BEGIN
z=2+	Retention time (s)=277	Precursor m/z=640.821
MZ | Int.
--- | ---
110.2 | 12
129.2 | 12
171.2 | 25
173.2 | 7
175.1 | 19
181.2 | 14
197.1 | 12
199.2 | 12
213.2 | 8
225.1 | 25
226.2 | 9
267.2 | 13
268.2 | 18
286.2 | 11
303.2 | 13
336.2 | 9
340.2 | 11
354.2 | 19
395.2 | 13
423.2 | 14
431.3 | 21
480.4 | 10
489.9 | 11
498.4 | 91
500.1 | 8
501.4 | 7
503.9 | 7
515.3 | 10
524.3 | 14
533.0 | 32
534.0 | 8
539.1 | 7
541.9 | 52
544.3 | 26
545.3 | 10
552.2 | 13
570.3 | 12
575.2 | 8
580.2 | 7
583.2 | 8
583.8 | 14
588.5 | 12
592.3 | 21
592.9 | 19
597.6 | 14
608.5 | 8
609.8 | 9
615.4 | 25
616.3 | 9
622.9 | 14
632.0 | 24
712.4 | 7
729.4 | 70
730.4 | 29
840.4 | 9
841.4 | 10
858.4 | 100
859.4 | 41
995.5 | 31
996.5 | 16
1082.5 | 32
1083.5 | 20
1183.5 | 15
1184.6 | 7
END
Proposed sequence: PTSHENALQQR (99%)
PTMs: none | Molecular formula: C52H85N19O19 | Calculated monoisotopic mass: 1279.6269 Da | Bonds covered: 10 of 10 | Taxon: Escherichia coli | Neutral mass: 1279.627 Da | Residues the ladder does not order: none
Fragment ions:
y1: 175.1
y2: 303.2
y3: 431.3
y4: 544.3
y5: 615.4
y6: 729.4
y7: 858.4
y8: 995.5
y8++: 498.4
y9: 1082.5
y9++: 541.9
y10: 1183.5
y10++: 592.3
b2: 199.2
b4: 423.2
b5: 552.2
y6-NH3: 712.4
y7-H2O: 840.4
y7-NH3: 841.4
b2-H2O: 181.2
b3-H2O: 268.2
a2: 171.2
a4: 395.2
b3 or y2-NH3: 286.2
p-H2O++: 632.0
y4 M+1: 545.3
y5 M+1: 616.3
y6 M+1: 730.4
y7 M+1: 859.4
y8 M+1: 996.5
y9 M+1: 1083.5
y10 M+1: 1184.6

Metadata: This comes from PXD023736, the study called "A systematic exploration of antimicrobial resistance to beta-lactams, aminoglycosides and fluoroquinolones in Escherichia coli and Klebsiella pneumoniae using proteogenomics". Species: Escherichia coli. Experimental condition: material: cell pellet; medium: Mueller-Hinton II broth; time: overnight culture. Peptides were generated by digestion with trypsin. Setup: Orbitrap Fusion Lumos, HCD. Low-resolution MS/MS; allow 0.5 m/z on fragment masses.